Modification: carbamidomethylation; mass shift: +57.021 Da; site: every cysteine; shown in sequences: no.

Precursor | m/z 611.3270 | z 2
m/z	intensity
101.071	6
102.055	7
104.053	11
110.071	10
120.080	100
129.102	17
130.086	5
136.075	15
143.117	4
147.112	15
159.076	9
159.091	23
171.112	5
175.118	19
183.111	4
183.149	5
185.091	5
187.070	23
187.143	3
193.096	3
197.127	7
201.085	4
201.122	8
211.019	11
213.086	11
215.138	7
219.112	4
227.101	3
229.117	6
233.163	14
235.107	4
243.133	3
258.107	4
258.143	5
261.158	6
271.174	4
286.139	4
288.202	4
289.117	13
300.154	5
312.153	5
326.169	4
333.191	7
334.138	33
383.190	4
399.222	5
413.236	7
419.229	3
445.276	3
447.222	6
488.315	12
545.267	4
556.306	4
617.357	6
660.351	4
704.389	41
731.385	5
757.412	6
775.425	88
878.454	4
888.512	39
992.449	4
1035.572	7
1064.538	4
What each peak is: 175.118: y1, 288.202: y2, 488.315: y4, 617.357: y5, 704.389: y6, 775.425: y7, 888.512: y8, 1035.572: y9, 187.070: b2, 334.138: b3, 447.222: b4, 271.174: y2-NH3, 757.412: y7-H2O, 159.076: a2, 419.229: a4, 183.111: internal-SL-H2O, 201.122: internal-SL, 219.112: internal-AF, 233.163: internal-FL-CO, 261.158: internal-FL, 102.055: imm(E), 120.080: imm(F)
Peptide: DAFLASESLIR, 99%
Mods: none
Molecular formula: C54H88N14O18
Theoretical neutral mass: 1220.6401 Da
Precursor mass error: -0.5 ppm
Explained intensity: 61%
Bond coverage: 8 of 10

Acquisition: Taxon: Actinia fragacea. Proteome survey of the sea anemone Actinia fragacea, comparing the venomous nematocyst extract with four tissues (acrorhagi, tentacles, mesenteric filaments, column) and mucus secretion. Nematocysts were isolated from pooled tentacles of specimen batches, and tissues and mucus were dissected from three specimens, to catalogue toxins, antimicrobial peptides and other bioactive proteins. Sample details: extract: SDT buffer protein extract, trypsin digest. Enzyme: trypsin. Setup: Q Exactive HF, HCD.